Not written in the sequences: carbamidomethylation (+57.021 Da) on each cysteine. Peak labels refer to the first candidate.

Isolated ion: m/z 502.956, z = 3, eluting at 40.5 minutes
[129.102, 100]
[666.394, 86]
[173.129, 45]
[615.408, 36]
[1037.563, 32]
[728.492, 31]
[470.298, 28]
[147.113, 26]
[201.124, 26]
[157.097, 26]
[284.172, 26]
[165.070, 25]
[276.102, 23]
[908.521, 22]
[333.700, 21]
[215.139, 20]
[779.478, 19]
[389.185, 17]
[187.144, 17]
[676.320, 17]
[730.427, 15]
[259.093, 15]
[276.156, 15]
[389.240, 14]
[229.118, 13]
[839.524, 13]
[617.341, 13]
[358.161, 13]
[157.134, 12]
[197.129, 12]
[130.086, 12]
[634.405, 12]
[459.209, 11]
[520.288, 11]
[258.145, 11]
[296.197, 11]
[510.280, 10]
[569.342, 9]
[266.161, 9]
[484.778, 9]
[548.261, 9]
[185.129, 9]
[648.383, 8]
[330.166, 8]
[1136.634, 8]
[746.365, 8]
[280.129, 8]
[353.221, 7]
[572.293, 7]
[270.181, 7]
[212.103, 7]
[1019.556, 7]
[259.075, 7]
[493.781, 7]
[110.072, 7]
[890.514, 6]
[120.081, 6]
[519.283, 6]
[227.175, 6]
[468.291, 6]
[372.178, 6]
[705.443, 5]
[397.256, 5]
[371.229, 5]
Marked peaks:
| m/z | ion |
|---|---|
| 110.072 | immonium H |
| 129.102 | a2 |
| 130.086 | y1-NH3 |
| 147.113 | y1 |
| 157.097 | b2 |
| 157.134 | internal-AI-CO |
| 173.129 | internal-TV-CO |
| 185.129 | internal-AI |
| 187.144 | internal-IT-CO |
| 197.129 | internal-IT-H2O |
| 201.124 | internal-TV |
| 215.139 | internal-IT |
| 229.118 | internal-VE |
| 259.093 | internal-EE |
| 266.161 | y2-H2O |
| 270.181 | b3 |
| 284.172 | y2 |
| 330.166 | internal-TVE |
| 333.700 | y6++ |
| 353.221 | b4-H2O |
| 358.161 | internal-VEE |
| 371.229 | b4 |
| 372.178 | internal-EEL |
| 397.256 | y3 |
| 459.209 | internal-TVEE |
| 468.291 | y4 |
| 470.298 | b5 |
| 510.280 | y9-H2O++ |
| 519.283 | y9++ |
| 520.288 | internal-PTAIH |
| 569.342 | y5 |
| 648.383 | y6-H2O |
| 666.394 | y6 |
| 779.478 | y7 |
| 890.514 | y8-H2O |
| 908.521 | y8 |
| 1019.556 | y9-H2O |
| 1037.563 | y9 |
| 1136.634 | y10 |
Sequence: GVITVEELPTAIHK
Conf.: 0.99
Runners-up: nothing close
Modifications: none
Explained intensity: 68%
Backbone bonds with an ion: 12 of 13
From protein: DUF1840 domain-containing protein (H16_A0158, Q0KFB1)
Position in protein: 35-48
Neutral mass: 1505.846 Da
Another precursor seems to contribute: M(ox)QIILLEK [z=2] - b2 276.102, y2 276.156, b3 389.185, y3 389.240, y5 615.408, y6 728.492

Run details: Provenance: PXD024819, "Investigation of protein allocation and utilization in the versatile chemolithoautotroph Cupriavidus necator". Species of origin: Cupriavidus necator H16. Peptides were produced with trypsin as the protease. Instrument and fragmentation method: Q Exactive HF, HCD.